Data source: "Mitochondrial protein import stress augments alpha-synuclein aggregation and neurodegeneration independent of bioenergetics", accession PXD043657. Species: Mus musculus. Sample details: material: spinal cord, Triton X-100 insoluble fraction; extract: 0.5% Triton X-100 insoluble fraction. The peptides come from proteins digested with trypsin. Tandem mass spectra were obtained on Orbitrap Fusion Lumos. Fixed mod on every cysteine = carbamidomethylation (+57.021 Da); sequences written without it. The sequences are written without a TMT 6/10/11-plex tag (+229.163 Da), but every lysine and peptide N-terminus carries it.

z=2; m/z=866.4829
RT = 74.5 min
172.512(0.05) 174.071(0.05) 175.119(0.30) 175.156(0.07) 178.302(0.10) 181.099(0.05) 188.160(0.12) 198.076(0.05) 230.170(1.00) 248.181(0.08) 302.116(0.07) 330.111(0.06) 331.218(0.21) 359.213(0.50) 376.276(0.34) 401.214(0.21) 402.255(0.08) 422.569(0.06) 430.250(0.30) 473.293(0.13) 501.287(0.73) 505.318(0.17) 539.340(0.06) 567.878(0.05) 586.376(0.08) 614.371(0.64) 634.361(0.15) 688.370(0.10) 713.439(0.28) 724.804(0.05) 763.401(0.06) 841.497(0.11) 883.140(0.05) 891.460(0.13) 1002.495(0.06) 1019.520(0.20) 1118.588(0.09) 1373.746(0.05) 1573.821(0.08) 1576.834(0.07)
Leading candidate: EAALVQQEEEK
Probability correct: 0.99
Formula: C69[13C]8H128N16[15N]2O26; Calculated mass: 1730.9456 Da; Explained intensity: 75%; Backbone bonds with an ion: 10 of 10; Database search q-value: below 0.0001; Neutral mass: 1730.951 Da; Stretches of unproven order: none
Fragment matches: 376.28 y1 | 505.32 y2 | 634.36 y3 | 763.40 y4 | 891.46 y5 | 1019.52 y6 | 1118.59 y7 | 1373.75 y10 | 359.21 b1 | 430.25 b2 | 501.29 b3 | 614.37 b4 | 713.44 b5 | 841.50 b6 | 1002.50 y6-NH3 | 331.22 a1 | 402.26 a2 | 473.29 a3 | 586.38 a4 | 230.17 whole tag